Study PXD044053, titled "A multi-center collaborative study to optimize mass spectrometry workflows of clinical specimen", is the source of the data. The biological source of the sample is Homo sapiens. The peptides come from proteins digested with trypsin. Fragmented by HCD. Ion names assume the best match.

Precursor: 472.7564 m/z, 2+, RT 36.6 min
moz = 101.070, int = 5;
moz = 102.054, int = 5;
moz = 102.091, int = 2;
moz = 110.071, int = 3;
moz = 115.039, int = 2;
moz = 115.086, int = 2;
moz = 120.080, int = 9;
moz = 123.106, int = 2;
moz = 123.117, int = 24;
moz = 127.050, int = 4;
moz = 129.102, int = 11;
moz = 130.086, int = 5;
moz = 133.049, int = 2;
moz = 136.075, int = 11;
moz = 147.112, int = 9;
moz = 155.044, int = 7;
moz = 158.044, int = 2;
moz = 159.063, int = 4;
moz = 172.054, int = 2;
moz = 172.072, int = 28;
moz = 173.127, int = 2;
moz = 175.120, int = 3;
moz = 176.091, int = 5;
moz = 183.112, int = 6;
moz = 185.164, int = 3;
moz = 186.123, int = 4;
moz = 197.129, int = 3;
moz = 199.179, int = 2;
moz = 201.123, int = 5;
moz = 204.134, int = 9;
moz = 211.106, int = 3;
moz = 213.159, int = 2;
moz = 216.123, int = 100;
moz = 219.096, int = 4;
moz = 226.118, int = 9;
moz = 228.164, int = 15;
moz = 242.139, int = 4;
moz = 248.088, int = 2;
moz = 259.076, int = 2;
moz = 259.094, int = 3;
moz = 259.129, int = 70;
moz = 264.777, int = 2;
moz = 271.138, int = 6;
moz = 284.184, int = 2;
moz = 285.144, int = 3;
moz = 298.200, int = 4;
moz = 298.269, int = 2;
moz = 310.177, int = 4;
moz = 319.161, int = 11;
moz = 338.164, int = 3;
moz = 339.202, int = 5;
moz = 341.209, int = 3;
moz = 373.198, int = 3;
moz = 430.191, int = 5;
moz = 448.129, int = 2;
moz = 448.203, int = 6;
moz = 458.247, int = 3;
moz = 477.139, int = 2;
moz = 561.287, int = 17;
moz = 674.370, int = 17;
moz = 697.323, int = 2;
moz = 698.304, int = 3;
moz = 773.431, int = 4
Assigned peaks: 147.11: y1 +K; 204.13: y2 +G; 319.16: y3 +D; 448.20: y4 +E; 561.29: y5 +L; 674.37: y6 +L; 773.43: y7 +V; 172.07: b2 +GN; 271.14: b3 +V; 129.10: y1-H2O; 130.09: y1-NH3; 186.12: y2-H2O; 430.19: y4-H2O; 155.04: b2-NH3; 102.05: immonium E
Rank 1: GNVLLEDGK [very high, 99%]
Monoisotopic mass: 943.4975 Da
Precursor error: +0.8 ppm
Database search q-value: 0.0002
Source protein: Semaphorin-4B (SEMA4B, Q9NPR2)
Position in protein: 174-182
Species: Homo sapiens
Residues whose order the peaks leave open: G1-N2